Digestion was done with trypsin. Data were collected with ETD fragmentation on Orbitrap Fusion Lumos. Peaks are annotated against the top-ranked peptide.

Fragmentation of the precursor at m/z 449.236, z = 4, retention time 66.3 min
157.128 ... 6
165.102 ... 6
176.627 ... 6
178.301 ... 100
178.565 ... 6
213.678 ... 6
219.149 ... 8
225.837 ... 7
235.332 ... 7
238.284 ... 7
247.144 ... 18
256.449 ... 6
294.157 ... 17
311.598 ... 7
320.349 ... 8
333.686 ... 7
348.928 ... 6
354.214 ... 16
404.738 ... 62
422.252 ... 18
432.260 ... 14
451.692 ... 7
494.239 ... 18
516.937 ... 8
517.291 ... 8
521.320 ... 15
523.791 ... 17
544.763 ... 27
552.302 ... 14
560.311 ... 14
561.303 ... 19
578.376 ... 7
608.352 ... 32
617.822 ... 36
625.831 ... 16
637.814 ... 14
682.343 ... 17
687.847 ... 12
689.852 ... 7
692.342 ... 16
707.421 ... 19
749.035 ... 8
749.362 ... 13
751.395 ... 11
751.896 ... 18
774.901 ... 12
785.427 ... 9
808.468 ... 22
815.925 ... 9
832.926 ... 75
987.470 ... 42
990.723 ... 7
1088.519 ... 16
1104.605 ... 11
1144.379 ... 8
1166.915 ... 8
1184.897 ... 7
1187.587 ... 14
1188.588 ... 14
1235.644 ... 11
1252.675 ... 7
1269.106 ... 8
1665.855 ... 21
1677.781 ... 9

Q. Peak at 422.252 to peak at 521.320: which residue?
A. Spacing 99.068 -> valine (V), residue mass 99.068.

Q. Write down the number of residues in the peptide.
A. 16 residues.

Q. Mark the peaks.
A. 165.102 -> c1, 294.157 -> z2, 354.214 -> z6^2+, 404.738 -> z7^2+, 422.252 -> z3, 432.260 -> c4, 494.239 -> c9^2+, 521.320 -> z4, 523.791 -> z9^2+, 544.763 -> c10^2+, 552.302 -> z10^2+, 561.303 -> c5, 608.352 -> z5, 617.822 -> z11^2+, 637.814 -> c12^2+, 682.343 -> z12^2+, 692.342 -> c6, 707.421 -> z6, 749.362 -> c7, 751.395 -> c14^2+, 751.896 -> c14^2+ isotope, 808.468 -> z7, 815.925 -> z15^2+, 832.926 -> c15^2+, 987.470 -> c9, 1088.519 -> c10, 1104.605 -> z10+H, 1187.587 -> c11, 1188.588 -> c11 isotope, 1235.644 -> z11+H

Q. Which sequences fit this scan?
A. FVPAEMGTHTVSVKYK
Reliability: high

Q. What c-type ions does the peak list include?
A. c1, c4, c5, c6, c7, c9, c10, c11, c12, c14 and c15.

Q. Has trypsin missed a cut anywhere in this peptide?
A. Cleavage did not occur after K14; the total is 1.

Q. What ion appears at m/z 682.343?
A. That's z12^2+ at m/z 682.343, in other words the last 12 residues (EMGTHTVSVKYK), charge 2+.

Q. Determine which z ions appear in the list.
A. z2, z3, z4, z5, z6, z7, z9, z10, z11, z12 and z15.